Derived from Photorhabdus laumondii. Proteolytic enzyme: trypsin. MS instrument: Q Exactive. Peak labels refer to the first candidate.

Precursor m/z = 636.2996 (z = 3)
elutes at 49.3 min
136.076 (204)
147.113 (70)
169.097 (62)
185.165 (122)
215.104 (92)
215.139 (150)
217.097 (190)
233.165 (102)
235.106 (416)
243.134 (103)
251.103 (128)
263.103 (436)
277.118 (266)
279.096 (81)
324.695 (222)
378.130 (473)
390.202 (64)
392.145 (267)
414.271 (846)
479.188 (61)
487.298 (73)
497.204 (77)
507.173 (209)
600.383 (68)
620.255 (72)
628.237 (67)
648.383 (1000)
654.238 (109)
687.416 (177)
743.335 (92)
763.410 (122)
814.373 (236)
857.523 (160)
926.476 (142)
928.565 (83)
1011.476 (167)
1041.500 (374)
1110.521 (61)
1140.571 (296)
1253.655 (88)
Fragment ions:
  136.076 Imm-Y
  147.113 y1
  215.104 VD internal
  215.139 EI-CO internal
  235.106 a2
  243.134 EI internal
  251.103 DY-CO internal
  263.103 b2
  277.118 FE internal
  279.096 DY internal
  324.695 y6^2+
  378.130 b3
  390.202 FEI internal
  392.145 DFE internal
  414.271 y4
  507.173 DDFE internal
  648.383 y6
  654.238 b5
  763.410 y7
  926.476 y8
  1041.500 y9
  1140.571 y10
  1253.655 y11
Match: FDDFEIVDYDPHPGIK
Estimated probability: 99%
Backbone bonds with an ion: 10 of 15 | Protein: Thymidylate synthase (thyA, Q7N8U4) | Residues: 244-259 | Species: Photorhabdus laumondii | Neutral mass: 1905.877 Da | Order taken from the database: F1-D2, F4-E5, P11-H12, P13-I15